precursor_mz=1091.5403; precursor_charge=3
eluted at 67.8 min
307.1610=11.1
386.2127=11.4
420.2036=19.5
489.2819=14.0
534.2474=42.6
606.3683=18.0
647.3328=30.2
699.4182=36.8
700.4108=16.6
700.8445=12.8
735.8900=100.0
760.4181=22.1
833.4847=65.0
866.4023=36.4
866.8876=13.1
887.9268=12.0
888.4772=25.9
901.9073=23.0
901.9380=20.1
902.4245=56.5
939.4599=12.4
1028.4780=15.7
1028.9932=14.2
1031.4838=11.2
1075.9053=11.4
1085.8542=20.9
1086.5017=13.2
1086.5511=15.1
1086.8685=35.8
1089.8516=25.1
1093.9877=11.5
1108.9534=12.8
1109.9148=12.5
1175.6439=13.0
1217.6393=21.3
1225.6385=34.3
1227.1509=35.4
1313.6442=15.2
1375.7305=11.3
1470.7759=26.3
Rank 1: DLRNVSTGDVNVEM[Oxidation]NAAPGVDLTQLLNNMR
Match probability: 90%
Calculated monoisotopic mass: 3271.5925 Da
Mass error: +2.0 ppm
Cleavages seen: 8 of 29
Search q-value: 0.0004
Measured neutral mass: 3271.599 Da
Matched peaks: 420.2036 [y(3)+ +NMR]; 534.2474 [y(4)+ +N]; 647.3328 [y(5)+ +L]; 760.4181 [y(6)+ +L]; 888.4772 [y(7)+ +Q]; 1217.6393 [y(10)+ +DLT]; 1470.7759 [y(13)+ +PGV]; 735.8900 [y(13)++]; 866.4023 [b(16)++]; 901.9073 [b(17)++ +A]; 1028.4780 [b(20)++ +PGV]; 1313.6442 [b(25)++]; 1085.8542 [precursor-NH3+++]

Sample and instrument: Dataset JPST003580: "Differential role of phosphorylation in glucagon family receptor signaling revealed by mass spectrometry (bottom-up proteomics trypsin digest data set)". Derived from Homo sapiens. Sample details: strain: FreeStyle 293-F; material: cells; treatment: vehicle (DMSO); time: 10 min. Proteolysis: trypsin.